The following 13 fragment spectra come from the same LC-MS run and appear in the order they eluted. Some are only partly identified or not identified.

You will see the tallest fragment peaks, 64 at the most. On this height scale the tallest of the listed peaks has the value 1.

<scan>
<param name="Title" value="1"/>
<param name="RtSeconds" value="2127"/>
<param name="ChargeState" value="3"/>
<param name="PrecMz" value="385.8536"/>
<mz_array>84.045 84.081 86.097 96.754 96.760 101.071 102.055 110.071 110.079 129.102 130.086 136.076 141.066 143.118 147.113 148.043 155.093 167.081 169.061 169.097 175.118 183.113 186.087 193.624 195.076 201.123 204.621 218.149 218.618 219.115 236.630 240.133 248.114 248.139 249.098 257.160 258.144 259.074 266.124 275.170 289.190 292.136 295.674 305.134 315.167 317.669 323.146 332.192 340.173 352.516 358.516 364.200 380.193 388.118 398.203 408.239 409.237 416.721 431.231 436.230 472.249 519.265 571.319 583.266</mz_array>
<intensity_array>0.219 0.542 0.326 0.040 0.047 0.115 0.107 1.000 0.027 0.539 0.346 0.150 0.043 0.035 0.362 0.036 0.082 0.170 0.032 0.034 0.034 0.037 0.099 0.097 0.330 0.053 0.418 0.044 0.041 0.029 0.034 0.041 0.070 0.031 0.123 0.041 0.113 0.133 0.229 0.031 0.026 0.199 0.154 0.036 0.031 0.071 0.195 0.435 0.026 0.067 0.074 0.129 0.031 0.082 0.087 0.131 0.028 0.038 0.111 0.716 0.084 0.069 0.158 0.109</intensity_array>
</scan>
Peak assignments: 147.113 is y1 +K, 218.149 is y2 +A, 289.190 is y3 +A, 193.624 is y4++ +P, 129.102 is y1-H2O, 130.086 is y1-NH3, 201.123 is y2-NH3, 317.669 is y6-NH3++, 431.231 is y8-H2O++, 259.074 is b2-H2O, 388.118 is b3-H2O, 102.055 is a1, 240.133 is int. PAA, 84.045 is E-H2O immonium, 84.081 is K-NH3 immonium, 101.071 is Q immonium, 110.071 is H immonium
Leading candidate: EM(ox)EVQHPAAK (confidence 0.90)
Bond coverage: 4 of 9
Protein: T-complex protein 1 subunit theta (TRIADDRAFT_25783, B3RYD2)
Residues: 74-83

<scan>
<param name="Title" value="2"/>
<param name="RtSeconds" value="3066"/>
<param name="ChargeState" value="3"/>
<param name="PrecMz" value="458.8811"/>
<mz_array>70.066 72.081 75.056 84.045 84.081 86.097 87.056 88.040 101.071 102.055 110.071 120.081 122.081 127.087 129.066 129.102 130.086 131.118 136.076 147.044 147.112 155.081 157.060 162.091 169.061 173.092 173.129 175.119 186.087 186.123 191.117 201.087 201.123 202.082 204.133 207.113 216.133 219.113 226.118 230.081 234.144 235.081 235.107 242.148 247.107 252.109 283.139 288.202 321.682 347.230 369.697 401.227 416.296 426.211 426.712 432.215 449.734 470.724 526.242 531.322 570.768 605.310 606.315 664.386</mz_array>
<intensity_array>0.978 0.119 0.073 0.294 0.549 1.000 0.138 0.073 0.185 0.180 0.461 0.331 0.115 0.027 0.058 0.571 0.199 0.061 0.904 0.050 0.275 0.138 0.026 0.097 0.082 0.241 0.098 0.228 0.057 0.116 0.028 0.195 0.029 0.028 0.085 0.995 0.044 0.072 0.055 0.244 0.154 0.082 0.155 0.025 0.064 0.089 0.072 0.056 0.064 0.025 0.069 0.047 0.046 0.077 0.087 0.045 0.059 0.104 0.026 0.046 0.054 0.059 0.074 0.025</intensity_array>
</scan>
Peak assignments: 175.119 is y1 +R, 369.697 is y6++, 470.724 is y8++ +SD, 570.768 is y10++ +AE, 235.107 is b2 +SF, 526.242 is y9-H2O++, 207.113 is a2, 84.045 is E-H2O immonium, 84.081 is K-NH3 immonium, 87.056 is N immonium, 88.040 is D immonium, 102.055 is E immonium, 120.081 is F immonium, 136.076 is Y immonium
Leading candidate: SFAESDASNKYR (confidence 0.90)
Bond coverage: 4 of 11
Protein: Pinin (TRIADDRAFT_59793, B3S6G1)
Residues: 51-62

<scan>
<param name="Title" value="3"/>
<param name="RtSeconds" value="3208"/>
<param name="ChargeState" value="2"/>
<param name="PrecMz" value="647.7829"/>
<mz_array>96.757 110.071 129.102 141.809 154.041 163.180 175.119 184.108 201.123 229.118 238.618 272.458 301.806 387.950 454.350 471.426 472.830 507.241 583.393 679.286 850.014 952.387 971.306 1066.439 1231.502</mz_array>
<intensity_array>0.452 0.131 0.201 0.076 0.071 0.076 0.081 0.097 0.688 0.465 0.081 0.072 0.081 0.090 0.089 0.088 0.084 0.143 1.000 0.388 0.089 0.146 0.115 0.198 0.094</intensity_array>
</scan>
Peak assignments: 507.241 is y5, 679.286 is y7 +GD, 952.387 is y9 +SW, 1066.439 is y10 +N, 229.118 is b2 +VE, 129.102 is y1-H2O, 201.123 is a2
Leading candidate: VENSWGDSSGEK (confidence 0.90)
Bond coverage: 4 of 11
Protein: Bleomycin hydrolase (TRIADDRAFT_28626, B3S4M2)
Residues: 394-405

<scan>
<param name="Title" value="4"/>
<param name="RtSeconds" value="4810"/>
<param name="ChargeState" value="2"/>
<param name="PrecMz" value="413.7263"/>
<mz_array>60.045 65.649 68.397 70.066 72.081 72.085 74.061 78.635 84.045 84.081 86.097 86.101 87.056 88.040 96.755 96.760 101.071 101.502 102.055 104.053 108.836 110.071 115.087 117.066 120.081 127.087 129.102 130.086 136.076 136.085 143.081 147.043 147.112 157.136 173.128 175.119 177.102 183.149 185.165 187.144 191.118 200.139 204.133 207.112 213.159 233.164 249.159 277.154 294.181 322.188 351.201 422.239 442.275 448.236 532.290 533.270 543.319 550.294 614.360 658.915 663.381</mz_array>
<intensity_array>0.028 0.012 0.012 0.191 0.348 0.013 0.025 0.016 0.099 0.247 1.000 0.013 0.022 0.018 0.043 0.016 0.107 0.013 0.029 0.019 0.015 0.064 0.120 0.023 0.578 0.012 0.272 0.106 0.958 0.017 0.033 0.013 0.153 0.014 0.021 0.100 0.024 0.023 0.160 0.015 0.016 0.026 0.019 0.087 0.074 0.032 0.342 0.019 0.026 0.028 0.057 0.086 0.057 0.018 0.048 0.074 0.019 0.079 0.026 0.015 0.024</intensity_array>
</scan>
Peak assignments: 147.112 is y1 +K, 294.181 is y2 +F, 351.201 is y3 +G, 422.239 is y4 +A, 550.294 is y5 +Q, 663.381 is y6 +L, 277.154 is b2 +YL, 533.270 is b5 +QAG, 129.102 is y1-H2O, 130.086 is y1-NH3, 249.159 is a2, 84.045 is Q-NH3 immonium, 84.081 is K-NH3 immonium, 86.097 is L/I immonium, 101.071 is Q immonium, 120.081 is F immonium, 136.076 is Y immonium
Leading candidate: YLQAGFK (confidence 0.99)
Bond coverage: 6 of 6
Protein: GyrI-like small molecule binding domain-containing protein (TRIADDRAFT_53491, B3RPD1)
Residues: 116-122

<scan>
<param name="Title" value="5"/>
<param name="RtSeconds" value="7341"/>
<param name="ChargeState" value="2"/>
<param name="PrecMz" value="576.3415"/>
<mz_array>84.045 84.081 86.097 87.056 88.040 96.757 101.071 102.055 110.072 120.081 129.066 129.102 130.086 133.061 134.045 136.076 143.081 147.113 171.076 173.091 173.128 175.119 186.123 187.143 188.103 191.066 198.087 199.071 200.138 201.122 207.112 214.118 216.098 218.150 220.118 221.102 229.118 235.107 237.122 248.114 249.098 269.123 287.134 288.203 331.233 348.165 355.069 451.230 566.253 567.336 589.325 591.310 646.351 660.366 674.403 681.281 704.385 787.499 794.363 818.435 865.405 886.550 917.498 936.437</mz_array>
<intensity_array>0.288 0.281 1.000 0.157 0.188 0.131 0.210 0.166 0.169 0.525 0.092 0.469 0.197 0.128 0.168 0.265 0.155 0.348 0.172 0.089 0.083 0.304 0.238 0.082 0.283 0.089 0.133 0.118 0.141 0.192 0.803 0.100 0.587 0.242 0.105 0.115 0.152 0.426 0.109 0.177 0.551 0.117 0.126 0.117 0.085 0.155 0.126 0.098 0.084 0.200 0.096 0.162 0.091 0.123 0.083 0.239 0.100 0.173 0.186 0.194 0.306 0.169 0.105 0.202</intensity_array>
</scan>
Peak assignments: 147.113 is y1 +K, 218.150 is y2 +A, 331.233 is y3 +L, 674.403 is y6 +ETL, 787.499 is y7 +I, 886.550 is y8 +V, 129.102 is y1-H2O, 130.086 is y1-NH3, 200.138 is y2-H2O, 201.122 is y2-NH3, 248.114 is b2-H2O, 249.098 is b2-NH3, 348.165 is b3-NH3, 917.498 is b8-NH3, 101.071 is a1, 567.336 is prec-H2O++, 84.045 is E-H2O immonium, 84.081 is K-NH3 immonium, 86.097 is L/I immonium, 102.055 is E immonium, 110.072 is H immonium
Leading candidate: QHVIETLLAK (confidence 0.99)
Bond coverage: 6 of 9
Protein: T-complex protein 1 subunit epsilon (TRIADDRAFT_37252, B3RQ14)
Residues: 505-514

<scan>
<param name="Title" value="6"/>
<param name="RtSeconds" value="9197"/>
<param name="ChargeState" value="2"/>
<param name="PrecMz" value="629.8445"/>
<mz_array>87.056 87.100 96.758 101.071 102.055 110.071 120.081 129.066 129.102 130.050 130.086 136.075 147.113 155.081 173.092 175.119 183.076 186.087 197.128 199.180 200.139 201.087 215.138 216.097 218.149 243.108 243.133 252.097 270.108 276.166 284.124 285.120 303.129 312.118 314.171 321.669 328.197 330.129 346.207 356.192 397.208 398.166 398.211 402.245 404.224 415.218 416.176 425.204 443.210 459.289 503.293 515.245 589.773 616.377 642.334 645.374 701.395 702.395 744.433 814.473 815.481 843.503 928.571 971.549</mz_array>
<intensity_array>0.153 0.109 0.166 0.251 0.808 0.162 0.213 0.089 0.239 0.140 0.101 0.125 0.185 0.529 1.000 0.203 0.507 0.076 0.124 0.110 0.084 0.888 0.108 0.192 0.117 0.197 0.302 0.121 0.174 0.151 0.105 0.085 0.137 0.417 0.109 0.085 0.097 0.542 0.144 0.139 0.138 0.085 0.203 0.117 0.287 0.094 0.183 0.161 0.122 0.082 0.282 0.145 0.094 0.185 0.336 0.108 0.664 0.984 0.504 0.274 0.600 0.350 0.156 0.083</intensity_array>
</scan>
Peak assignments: 175.119 is y1 +R, 276.166 is y2 +T, 404.224 is y3 +Q, 503.293 is y4 +V, 616.377 is y5 +I, 744.433 is y6 +Q, 843.503 is y7 +V, 201.087 is b2 +(ac)-AS, 416.176 is b4 +SQ, 515.245 is b5 +V, 183.076 is b2-H2O, 270.108 is b3-H2O, 398.166 is b4-H2O, 173.092 is a2, 285.120 is int. SSQ-H2O, 303.129 is int. SSQ, 356.192 is int. QVQ, 101.071 is Q immonium
Leading candidate: (ac)-ASSQVQIVQTR (confidence 0.90)
Bond coverage: 8 of 10
Protein: phosphoglucomutase (alpha-D-glucose-1,6-bisphosphate-dependent) (TRIADDRAFT_29275, B3S4S6)
Residues: 2-12
Likely co-fragmented peptide: EAELLGANLQAK (2+, m/z 628.85): 147.113 is y1, 218.149 is y2, 330.129 is b3, 346.207 is y3, 443.210 is b4, 459.289 is y4, 701.395 is y7, 814.473 is y8

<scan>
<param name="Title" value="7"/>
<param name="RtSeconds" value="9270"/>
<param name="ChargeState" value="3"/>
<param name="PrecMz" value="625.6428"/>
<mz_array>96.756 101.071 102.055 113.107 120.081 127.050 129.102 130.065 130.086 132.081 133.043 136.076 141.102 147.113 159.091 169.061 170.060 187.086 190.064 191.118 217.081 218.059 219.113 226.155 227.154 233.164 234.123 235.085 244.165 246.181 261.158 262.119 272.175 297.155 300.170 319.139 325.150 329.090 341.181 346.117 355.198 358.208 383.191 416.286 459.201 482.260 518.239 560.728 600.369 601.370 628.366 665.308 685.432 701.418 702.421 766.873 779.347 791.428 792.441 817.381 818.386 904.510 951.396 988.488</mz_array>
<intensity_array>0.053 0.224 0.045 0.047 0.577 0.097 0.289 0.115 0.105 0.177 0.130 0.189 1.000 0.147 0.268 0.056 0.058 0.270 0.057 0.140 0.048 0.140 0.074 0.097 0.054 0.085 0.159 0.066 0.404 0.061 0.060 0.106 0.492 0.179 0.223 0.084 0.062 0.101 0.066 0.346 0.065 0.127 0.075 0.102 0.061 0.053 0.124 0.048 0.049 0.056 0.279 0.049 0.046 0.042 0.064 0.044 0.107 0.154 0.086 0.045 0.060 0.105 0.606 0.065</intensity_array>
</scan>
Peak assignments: 147.113 is y1 +K, 244.165 is y2 +P, 766.873 is y12++, 129.102 is y1-H2O, 130.086 is y1-NH3, 226.155 is y2-H2O, 169.061 is b2-H2O, 325.150 is b4-H2O, 102.055 is a1, 101.071 is Q immonium, 120.081 is F immonium, 136.076 is Y immonium
Leading candidate: EGGVFYQEKDTYLTPK (confidence 0.60)
Likely co-fragmented peptide: C(cam)GQLYPDGLVK (2+, m/z 625.31): 218.059 is b2, 246.181 is y2, 346.117 is b3, 416.286 is y4, 459.201 is b4, 628.366 is y6, 791.428 is y7, 904.510 is y8

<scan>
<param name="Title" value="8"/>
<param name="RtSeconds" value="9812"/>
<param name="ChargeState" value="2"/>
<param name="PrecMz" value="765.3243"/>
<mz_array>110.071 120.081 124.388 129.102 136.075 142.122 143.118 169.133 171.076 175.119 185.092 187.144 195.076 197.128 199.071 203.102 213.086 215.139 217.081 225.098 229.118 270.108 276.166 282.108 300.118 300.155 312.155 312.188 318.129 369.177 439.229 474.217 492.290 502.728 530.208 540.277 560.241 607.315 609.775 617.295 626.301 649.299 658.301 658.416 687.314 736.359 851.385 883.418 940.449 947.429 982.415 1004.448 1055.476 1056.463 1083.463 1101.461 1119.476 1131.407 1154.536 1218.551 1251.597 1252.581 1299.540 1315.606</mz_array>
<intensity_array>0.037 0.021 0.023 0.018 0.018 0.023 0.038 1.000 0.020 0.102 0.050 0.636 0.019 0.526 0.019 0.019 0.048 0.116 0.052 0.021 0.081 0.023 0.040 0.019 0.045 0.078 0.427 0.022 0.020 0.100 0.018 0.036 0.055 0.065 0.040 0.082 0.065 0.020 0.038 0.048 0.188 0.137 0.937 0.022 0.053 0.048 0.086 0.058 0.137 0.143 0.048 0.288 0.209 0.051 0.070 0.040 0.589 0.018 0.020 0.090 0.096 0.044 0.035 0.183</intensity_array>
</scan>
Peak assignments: 175.119 is y1 +R, 492.290 is y4 +GFL, 607.315 is y5 +D, 736.359 is y6 +E, 851.385 is y7 +D, 982.415 is y8 +M, 1083.463 is y9 +T, 1299.540 is y11 +SE, 318.129 is b3 +ETS, 213.086 is b2-H2O, 300.118 is b3-H2O, 530.208 is b5-H2O, 203.102 is a2, 120.081 is F immonium
Leading candidate: ETSETMDEDGFLR (confidence 0.90)
Bond coverage: 9 of 12
Protein: 4-coumarate--CoA ligase (TRIADDRAFT_37979, B3S1W0)
Residues: 343-355

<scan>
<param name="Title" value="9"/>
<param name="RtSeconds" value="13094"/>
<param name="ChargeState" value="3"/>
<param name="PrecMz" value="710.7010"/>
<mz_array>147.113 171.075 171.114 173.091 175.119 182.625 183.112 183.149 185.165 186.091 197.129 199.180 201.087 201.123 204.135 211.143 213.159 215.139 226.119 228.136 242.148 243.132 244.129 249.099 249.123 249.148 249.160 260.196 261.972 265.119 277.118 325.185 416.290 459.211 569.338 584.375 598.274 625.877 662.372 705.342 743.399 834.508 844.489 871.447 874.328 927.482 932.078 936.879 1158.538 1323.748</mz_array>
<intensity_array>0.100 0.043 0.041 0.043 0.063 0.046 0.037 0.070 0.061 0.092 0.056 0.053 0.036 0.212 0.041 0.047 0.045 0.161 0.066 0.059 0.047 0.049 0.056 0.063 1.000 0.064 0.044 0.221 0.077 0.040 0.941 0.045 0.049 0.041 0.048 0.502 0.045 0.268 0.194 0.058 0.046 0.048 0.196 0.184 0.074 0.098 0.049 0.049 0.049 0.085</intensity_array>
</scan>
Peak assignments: 147.113 is y1 +K, 260.196 is y2 +L, 416.290 is y4 +GV, 584.375 is y6 +PA, 834.508 is y8 +HI, 1323.748 is y12, 662.372 is y12++, 927.482 is y17++, 277.118 is b2 +FE, 249.123 is a2, 183.112 is int. LS-H2O, 183.149 is int. IP-CO, 185.165 is int. VL-CO, 201.123 is int. LS, 211.143 is int. IP, 213.159 is int. VL, 215.139 is int. EL-CO, 226.119 is int. PAG, 228.136 is int. AGV, 243.132 is int. EL, 265.119 is int. TY, 325.185 is int. PAGV
Leading candidate: FELSTDNPTYQHIPAGVLK (confidence 0.90)
Bond coverage: 7 of 18
Protein: Cytochrome P450 (TRIADDRAFT_29701, B3S5F2)
Residues: 461-479

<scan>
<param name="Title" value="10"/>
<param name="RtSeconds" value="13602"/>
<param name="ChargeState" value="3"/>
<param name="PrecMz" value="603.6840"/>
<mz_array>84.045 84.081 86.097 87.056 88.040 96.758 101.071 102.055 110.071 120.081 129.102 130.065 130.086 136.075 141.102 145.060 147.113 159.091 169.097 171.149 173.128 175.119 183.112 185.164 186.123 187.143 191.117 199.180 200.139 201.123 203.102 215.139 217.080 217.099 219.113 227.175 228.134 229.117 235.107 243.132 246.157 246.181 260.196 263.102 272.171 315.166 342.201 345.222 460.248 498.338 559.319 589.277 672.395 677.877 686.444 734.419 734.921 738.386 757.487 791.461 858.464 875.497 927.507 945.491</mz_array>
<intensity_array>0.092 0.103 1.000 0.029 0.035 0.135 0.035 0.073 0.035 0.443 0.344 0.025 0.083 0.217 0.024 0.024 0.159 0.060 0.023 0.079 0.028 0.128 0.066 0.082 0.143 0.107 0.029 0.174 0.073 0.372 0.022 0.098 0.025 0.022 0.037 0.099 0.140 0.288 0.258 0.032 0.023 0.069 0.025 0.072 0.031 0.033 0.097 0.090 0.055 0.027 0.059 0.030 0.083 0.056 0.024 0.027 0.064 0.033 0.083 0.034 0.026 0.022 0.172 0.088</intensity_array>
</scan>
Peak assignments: 147.113 is y1 +K, 246.181 is y2 +V, 173.128 is y3++ +V, 927.507 is y8, 677.877 is y12++, 734.419 is y13++ +I, 229.117 is b2 +DL, 342.201 is b3 +I, 129.102 is y1-H2O, 130.086 is y1-NH3, 88.040 is a1, 201.123 is a2, 315.166 is int. EGK, 84.045 is E-H2O immonium, 84.081 is K-NH3 immonium, 86.097 is L/I immonium, 101.071 is Q immonium, 102.055 is E immonium
Leading candidate: DLIILEGKPEEVQVVK (confidence 0.90)
Bond coverage: 7 of 15
Protein: K Homology domain-containing protein (TRIADDRAFT_26766, B3S083)
Residues: 382-397

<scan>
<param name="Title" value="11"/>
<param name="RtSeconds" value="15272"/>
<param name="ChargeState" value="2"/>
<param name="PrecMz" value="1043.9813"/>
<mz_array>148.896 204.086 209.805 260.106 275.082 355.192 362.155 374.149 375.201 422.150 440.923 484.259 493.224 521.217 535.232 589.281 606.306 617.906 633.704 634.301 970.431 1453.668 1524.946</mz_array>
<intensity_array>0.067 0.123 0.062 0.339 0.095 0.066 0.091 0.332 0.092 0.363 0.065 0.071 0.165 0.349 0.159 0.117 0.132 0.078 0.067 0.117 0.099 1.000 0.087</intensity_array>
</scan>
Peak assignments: 970.431 is y8, 1453.668 is y13, 260.106 is b2 +VC(cam), 374.149 is b3 +N, 521.217 is b4 +F, 634.301 is b5 +L, 493.224 is a4, 606.306 is a5, 275.082 is int. C(cam)N, 375.201 is int. NFL, 422.150 is int. C(cam)NF, 535.232 is int. C(cam)NFL
Leading candidate: VC(cam)NFLPGSLESDC(cam)NTFVK (confidence 0.90)
Bond coverage: 5 of 17
Protein: Saposin B-type domain-containing protein (TRIADDRAFT_64206, B3S649)
Residues: 158-175

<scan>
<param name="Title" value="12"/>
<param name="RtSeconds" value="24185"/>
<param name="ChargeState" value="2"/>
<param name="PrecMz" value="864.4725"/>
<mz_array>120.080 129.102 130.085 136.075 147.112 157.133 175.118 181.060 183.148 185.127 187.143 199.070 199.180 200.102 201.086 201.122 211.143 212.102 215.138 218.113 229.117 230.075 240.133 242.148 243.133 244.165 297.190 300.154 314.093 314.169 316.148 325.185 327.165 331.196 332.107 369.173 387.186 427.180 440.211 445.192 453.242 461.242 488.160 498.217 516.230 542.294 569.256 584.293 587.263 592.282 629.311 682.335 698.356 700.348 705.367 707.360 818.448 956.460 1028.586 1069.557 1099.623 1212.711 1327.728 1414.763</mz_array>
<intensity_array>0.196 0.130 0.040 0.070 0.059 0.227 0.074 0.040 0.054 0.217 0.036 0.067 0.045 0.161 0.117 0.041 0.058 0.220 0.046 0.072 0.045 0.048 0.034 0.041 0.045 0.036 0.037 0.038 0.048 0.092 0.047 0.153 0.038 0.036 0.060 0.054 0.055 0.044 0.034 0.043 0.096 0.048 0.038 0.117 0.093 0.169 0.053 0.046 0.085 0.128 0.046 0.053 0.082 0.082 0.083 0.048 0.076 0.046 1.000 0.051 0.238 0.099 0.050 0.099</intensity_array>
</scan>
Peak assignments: 175.118 is y1 +R, 461.242 is y4 +ATN, 592.282 is y5 +M, 705.367 is y6 +I, 818.448 is y7 +L, 1028.586 is y9 +PI, 1099.623 is y10 +A, 1212.711 is y11 +L, 1327.728 is y12 +D, 1414.763 is y13 +S, 185.127 is b2 +AL, 314.169 is b3 +E, 516.230 is b5 +SD, 629.311 is b6 +L, 700.348 is b7 +A, 498.217 is b5-H2O, 682.335 is b7-H2O, 157.133 is a2, 183.148 is int. PI-CO, 201.122 is int. DL-CO, 211.143 is int. PI, 215.138 is int. LE-CO, 229.117 is int. DL, 243.133 is int. LE, 300.154 is int. DLA, 316.148 is int. SDL, 332.107 is int. ESD, 387.186 is int. SDLA, 445.192 is int. LESD
Leading candidate: ALESDLAPILIMATNR (confidence 0.99)
Bond coverage: 11 of 15
Protein: RuvB-like helicase (TRIADDRAFT_36940, B3RKS2)
Residues: 316-331

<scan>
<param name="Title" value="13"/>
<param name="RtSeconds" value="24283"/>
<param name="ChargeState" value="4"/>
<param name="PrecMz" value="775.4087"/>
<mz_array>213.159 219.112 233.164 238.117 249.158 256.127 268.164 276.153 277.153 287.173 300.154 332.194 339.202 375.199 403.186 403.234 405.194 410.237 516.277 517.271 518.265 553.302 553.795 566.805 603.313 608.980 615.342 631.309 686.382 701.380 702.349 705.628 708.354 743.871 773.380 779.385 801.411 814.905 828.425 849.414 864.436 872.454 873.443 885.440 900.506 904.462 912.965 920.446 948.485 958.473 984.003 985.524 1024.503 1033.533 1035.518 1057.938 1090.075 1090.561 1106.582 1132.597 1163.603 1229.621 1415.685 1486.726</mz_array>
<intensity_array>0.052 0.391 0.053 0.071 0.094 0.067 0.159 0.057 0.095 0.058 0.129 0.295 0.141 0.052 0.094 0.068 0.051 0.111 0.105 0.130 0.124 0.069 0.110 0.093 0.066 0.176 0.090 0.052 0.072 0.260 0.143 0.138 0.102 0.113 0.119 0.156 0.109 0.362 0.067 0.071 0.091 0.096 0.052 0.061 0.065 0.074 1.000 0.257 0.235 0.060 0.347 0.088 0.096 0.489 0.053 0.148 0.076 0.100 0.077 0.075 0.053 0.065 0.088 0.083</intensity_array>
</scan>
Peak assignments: 276.153 is y2 +EK, 405.194 is y3 +E, 701.380 is y6 +PAK, 900.506 is y8 +AK, 1229.621 is y11 +AEE, 1415.685 is y13 +GE, 708.354 is y13++, 1486.726 is y14 +A, 743.871 is y14++, 779.385 is y15++ +A, 814.905 is y16++ +A, 864.436 is y17++ +V, 912.965 is y18++ +P, 608.980 is y18+++, 948.485 is y19++ +A, 984.003 is y20++ +A, 1090.075 is y22++ +IV, 1163.603 is y23++ +F, 219.112 is b2 +AF, 332.194 is b3 +L, 403.234 is b4 +A, 518.265 is b5 +D, 702.349 is b7 +PS, 773.380 is b8 +A, 920.446 is b9 +F, 1033.533 is b10 +I, 1132.597 is b11 +V, 904.462 is y18-NH3++, 213.159 is int. IV, 238.117 is int. PSA-H2O, 256.127 is int. PSA, 268.164 is int. APV, 300.154 is int. LAD, 339.202 is int. VAAP, 410.237 is int. PVAAA, 516.277 is int. PSAFI, 615.342 is int. PSAFIV
Leading candidate: AFLADPSAFIVAAPVAAAGEAEEAKPAKEEK (confidence 0.99)
Bond coverage: 21 of 30
Protein: 60S acidic ribosomal protein P0 (TRIADDRAFT_63360, B3S429)
Residues: 267-297

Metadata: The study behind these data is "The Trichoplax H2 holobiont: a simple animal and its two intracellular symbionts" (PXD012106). In terms of species, the sample is from Trichoplax sp. H2. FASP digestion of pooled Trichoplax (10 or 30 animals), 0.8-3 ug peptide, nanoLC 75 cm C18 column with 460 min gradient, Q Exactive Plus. Conditions of this sample: material: whole animals. The peptides come from proteins digested with trypsin. Precursor fragmentation: HCD.